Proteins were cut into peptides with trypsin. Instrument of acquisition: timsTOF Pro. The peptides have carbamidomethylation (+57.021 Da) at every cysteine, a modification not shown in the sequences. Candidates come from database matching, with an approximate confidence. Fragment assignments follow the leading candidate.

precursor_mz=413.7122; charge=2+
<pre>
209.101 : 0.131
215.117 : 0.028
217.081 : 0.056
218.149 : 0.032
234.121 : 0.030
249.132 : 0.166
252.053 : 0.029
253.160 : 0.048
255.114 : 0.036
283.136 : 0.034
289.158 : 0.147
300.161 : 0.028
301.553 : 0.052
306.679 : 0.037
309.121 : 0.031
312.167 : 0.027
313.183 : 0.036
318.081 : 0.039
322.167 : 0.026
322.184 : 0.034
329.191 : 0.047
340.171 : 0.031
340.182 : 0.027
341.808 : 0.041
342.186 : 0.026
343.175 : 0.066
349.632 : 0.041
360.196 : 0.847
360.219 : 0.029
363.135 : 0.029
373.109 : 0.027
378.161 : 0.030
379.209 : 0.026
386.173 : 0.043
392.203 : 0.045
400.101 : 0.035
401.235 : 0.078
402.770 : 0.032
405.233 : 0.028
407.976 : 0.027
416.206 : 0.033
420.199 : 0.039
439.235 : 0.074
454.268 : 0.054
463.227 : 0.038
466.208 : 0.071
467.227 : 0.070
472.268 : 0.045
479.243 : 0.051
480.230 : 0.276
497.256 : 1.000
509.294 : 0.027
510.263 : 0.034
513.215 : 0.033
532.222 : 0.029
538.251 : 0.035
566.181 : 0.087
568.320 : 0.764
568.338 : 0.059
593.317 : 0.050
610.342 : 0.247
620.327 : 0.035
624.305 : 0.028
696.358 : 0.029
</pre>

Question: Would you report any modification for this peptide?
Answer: Yes. Modification(s): deamidation on Q2.

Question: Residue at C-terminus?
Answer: R, that is, arginine.

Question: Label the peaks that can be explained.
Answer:
y3 289.16
y4 360.20
y5 497.26
y5 2+ 249.13
y6 610.34
b2 217.08
b4 467.23
b4 2+ 234.12
y2-NH3 215.12
y4-H2O 342.19
y4-NH3 343.18
y5-NH3 480.23
y6-NH3 593.32
int(HA) 209.10
int(IHA) 322.18
int(IHAG) 379.21

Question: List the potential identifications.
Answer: SQ[Deamidated]IHAGGR, probability 0.95

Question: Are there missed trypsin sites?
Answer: None.

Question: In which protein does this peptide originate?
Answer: Succinate--CoA ligase [ADP-forming] subunit beta (sucC, B8GYZ1), residues 47 to 54.

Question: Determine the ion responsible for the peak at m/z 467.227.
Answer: That's b4 at m/z 467.227, in other words the first 4 residues (SQIH), charge 1+.

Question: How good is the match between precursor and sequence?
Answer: Against the calculated m/z of 413.7119, the error is +0.6 ppm.